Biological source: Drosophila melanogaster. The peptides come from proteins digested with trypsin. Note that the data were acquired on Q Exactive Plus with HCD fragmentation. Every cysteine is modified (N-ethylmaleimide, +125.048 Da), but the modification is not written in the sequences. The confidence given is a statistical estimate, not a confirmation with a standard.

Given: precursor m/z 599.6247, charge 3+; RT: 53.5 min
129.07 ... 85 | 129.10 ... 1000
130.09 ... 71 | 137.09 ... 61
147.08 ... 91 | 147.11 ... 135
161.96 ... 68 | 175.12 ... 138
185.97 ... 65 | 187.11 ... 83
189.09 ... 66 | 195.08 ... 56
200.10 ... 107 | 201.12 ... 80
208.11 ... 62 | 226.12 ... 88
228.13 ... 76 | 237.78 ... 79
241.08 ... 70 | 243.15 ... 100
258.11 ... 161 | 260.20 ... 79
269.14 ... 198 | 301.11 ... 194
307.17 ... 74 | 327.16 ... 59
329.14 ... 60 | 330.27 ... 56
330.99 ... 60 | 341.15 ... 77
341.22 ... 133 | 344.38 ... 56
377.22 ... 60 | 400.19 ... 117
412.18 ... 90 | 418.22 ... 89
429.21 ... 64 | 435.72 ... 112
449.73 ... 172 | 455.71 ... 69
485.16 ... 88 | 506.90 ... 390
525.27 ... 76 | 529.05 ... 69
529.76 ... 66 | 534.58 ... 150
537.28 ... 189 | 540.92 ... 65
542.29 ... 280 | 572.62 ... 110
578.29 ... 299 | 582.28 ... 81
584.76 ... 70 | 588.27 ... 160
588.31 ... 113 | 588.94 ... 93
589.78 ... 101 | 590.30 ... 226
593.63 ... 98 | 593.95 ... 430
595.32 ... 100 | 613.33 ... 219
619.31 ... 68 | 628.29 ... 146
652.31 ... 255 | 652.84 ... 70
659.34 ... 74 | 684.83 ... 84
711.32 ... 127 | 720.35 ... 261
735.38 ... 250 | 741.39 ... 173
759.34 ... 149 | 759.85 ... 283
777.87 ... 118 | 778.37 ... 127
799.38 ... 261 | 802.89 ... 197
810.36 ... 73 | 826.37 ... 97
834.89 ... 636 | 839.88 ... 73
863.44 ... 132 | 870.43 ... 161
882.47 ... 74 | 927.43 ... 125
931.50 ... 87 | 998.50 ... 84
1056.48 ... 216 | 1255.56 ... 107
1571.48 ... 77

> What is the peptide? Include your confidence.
{"KNDALAQEQFDSM[+15.9949]RK": "99%"}

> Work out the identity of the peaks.
y1-H2O 129.10, y1-NH3 130.09, y1 147.11, internal-AQ 200.10, b2-NH3 226.12, b2 243.15, internal-QE 258.11, y4²⁺ 269.14, internal-NDA 301.11, b6²⁺ 307.17, internal-AQE 329.14, b3-NH3 341.15, y6²⁺ 400.19, b4-NH3 412.18, b4 429.21, b8²⁺ 435.72, b5-NH3 525.27, y4 537.28, b5 542.29, precursor-CH4SO³⁺ 578.29, y5-CH4SO 588.31, precursor-NH3³⁺ 593.95, b6-H2O 595.32, b6 613.33, y10²⁺ 628.29, y5 652.31, y11-CH4SO²⁺ 652.84, y11²⁺ 684.83, y12²⁺ 720.35, y6-CH4SO 735.38, b7 741.39, y13²⁺ 777.87, y13²⁺ isotope 778.37, y6 799.38, y14-CH4SO²⁺ 802.89, y14-NH3²⁺ 826.37, y14²⁺ 834.89, y7-CH4SO 863.44, b8 870.43, y7 927.43, b9 998.50, y8 1056.48, y10 1255.56